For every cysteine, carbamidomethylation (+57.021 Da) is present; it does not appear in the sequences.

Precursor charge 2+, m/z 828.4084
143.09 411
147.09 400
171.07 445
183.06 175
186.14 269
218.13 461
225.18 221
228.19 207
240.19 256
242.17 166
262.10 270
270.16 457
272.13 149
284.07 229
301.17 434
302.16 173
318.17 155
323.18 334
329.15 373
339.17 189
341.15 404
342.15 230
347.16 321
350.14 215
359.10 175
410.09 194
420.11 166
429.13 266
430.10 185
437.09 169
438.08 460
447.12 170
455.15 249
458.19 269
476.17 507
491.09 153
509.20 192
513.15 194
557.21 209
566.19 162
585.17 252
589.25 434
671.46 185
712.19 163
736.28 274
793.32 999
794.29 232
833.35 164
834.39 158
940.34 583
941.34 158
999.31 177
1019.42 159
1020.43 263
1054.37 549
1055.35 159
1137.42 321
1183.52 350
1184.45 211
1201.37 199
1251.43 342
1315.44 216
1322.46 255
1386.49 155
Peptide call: LGVANM[+15.9949]NFGFLEEAK (confidence 0.99)
Calculated mass: 1654.8025 Da
Intensity explained: 55%
Bond coverage: 13 of 14
Marked peaks:
143.09 → a2
147.09 → y1
171.07 → b2
218.13 → y2
242.17 → a3
270.16 → b3
323.18 → b4-H2O
329.15 → y3-H2O
341.15 → b4
347.16 → y3
437.09 → b5-H2O
438.08 → b5-NH3
455.15 → b5
458.19 → y4-H2O
476.17 → y4
585.17 → b6-NH3
589.25 → y5
736.28 → y6
793.32 → y7
794.29 → y7+i
940.34 → y8
941.34 → y8+i
1054.37 → y9
1055.35 → y9+i
1201.37 → y10
1315.44 → y11
1386.49 → y12

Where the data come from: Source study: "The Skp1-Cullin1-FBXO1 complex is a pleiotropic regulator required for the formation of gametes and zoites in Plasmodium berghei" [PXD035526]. Biological source: Plasmodium berghei anka. The study examines the role of the SKP1/Cullin1/FBXO1 E3 ubiquitin ligase complex across Plasmodium berghei development. These runs are anti-HA co-immunoprecipitations of HA-tagged complex components (for example RBX1, SKP1, FBXO1, FBXL2, CDPK1) from purified gametocytes or ookinetes, compared with untagged wild-type controls, to identify interacting proteins. Sample conditions: strain: ANKA; extract: anti-HA co-immunoprecipitation. The fragment scans are low resolution (about ±0.5 m/z).